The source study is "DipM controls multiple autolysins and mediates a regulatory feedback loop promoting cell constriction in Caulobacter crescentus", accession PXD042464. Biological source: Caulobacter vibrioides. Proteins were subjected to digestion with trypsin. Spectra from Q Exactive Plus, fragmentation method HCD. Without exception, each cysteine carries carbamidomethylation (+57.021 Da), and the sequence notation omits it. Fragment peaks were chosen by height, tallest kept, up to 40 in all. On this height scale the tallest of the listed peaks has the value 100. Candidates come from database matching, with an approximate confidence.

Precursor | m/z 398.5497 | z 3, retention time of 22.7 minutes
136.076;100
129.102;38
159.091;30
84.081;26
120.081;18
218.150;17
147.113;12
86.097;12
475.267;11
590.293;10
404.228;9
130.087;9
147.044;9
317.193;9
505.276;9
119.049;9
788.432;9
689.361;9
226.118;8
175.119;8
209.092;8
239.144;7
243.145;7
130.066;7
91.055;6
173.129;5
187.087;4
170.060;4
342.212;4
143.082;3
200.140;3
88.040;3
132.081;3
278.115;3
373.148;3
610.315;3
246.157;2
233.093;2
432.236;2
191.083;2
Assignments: 84.081 (imm. K-NH3) | 88.040 (imm. D) | 129.102 (y1-H2O) | 130.087 (y1-NH3) | 136.076 (imm. Y) | 147.113 (y1) | 159.091 (imm. W) | 200.140 (y2-H2O) | 218.150 (y2) | 243.145 (internal-NK) | 278.115 (b2) | 342.212 (internal-NKV) | 373.148 (internal-DAW) | 404.228 (y3) | 475.267 (y4) | 505.276 (b4) | 590.293 (y5) | 689.361 (y6) | 788.432 (y7)
Match: YNKVVDAWAK
Estimated confidence: 0.99
Next best: none found
Chemical formula: C56H84N14O15
Error: +2.7 ppm
Share of listed intensity explained: 70%
Bond coverage: 8 of 9
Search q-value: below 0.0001
Organism: Caulobacter vibrioides